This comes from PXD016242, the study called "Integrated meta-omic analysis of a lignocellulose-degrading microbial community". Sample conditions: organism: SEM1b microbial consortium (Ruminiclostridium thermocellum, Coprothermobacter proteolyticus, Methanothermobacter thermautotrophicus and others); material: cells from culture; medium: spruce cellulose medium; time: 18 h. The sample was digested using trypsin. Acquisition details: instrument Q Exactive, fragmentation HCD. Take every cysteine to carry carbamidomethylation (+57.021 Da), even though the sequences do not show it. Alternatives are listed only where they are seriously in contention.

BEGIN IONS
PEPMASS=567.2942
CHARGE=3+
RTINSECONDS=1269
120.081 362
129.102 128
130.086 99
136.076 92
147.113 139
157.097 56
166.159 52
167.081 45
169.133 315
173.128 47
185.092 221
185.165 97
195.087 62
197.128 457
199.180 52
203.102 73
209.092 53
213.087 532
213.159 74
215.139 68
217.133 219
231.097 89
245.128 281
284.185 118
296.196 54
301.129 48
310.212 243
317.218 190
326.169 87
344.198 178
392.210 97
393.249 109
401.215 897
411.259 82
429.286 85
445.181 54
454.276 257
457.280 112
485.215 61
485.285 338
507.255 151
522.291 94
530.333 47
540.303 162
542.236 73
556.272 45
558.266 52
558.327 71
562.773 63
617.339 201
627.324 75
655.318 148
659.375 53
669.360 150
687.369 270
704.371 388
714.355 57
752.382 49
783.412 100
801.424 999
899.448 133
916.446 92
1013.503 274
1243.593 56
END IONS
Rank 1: FPVLTEPDPSYHGLK (confident, 98%)
PTMs: none; Formula: C80H118N18O23; Theoretical neutral mass: 1698.8617 Da; Cleavages seen: 12 of 14; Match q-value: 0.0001; From protein: O-acetylhomoserine/O-acetylserine sulfhydrylase (Cthe_1842, A3DGI4); Position in protein: 236-250; Species: Acetivibrio thermocellus; Residues the ladder does not order: F1-P2, G13-L14
Peaks accounted for: y7 = 801.42 | y7(2+) = 401.22 | internal PD = 213.09 | internal PV = 197.13 | y6 = 704.37 | imm. F = 120.08 | internal PV-CO = 169.13 | b2 = 245.13 | y9 = 1013.50 | b6 = 687.37 | y4 = 454.28 | internal PVL = 310.21 | internal PS = 185.09 | a2 = 217.13 | y5 = 617.34 | y3 = 317.22 | b3 = 344.20 | internal PVLTE = 540.30 | y9(2+) = 507.26 | b6-H2O = 669.36 | internal PSYHGL = 655.32 | y1 = 147.11 | b8 = 899.45 | y1-H2O = 129.10 | b4 = 457.28 | y7-H2O = 783.41 | y1-NH3 = 130.09 | internal VL-CO = 185.17 | y7-H2O(2+) = 392.21 | y8 = 916.45 | imm. Y = 136.08 | internal TE = 231.10 | a4 = 429.29 | internal PVLT = 411.26 | internal VL = 213.16 | internal TE-CO = 203.10 | internal PSYHG = 542.24 | b5 = 558.33 | internal LT = 215.14 | y10-H2O(2+) = 562.77 | internal HG = 195.09 | internal PSYH = 485.22 | y11 = 1243.59 | internal PS-CO = 157.10 | internal SYHG = 445.18 | a6 = 659.38 | internal YH = 301.13 | a5 = 530.33 | internal PS-H2O = 167.08